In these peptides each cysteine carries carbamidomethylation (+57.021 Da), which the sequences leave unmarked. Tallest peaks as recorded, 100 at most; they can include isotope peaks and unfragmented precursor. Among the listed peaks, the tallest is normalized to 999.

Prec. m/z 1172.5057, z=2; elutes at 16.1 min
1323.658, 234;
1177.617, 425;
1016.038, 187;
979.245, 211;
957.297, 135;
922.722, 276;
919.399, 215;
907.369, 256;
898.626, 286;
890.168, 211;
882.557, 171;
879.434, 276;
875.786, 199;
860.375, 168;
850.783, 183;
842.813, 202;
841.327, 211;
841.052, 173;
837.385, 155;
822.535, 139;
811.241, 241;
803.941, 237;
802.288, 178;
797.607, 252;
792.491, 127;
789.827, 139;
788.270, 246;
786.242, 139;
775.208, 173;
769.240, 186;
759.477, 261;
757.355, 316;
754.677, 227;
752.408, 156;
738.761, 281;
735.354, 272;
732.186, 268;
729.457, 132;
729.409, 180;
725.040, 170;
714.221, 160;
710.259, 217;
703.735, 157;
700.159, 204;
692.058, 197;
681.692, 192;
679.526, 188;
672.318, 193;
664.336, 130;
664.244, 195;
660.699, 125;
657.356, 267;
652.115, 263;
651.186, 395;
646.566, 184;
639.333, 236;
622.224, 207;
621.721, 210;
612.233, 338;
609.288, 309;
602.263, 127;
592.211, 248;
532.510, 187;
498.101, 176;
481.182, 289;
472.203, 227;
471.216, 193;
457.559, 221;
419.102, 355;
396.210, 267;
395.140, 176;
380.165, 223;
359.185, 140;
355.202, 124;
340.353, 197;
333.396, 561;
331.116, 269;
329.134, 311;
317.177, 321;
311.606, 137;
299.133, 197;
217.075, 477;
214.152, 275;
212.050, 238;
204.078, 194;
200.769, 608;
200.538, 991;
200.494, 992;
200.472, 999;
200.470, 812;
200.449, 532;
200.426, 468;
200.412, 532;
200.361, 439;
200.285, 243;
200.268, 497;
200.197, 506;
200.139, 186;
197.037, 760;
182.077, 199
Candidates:
- TDNPAECYANAQEQLNQHIK, 60%
Precursor neutral mass: 2342.997 Da
Annotated peaks: 217.075 (b2), 331.116 (b3), 639.333 (y5), 788.270 (b7)

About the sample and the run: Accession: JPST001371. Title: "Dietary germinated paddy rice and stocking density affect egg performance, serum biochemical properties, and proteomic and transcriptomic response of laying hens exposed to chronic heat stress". This one is from Gallus gallus. Recorded for this sample: strain: Hy-line Brown; material: serum; heat stress: chronic cyclic 27-35 °C; method: nanoLC-MS/MS Q-TOF positive mode. The proteins were cleaved with trypsin.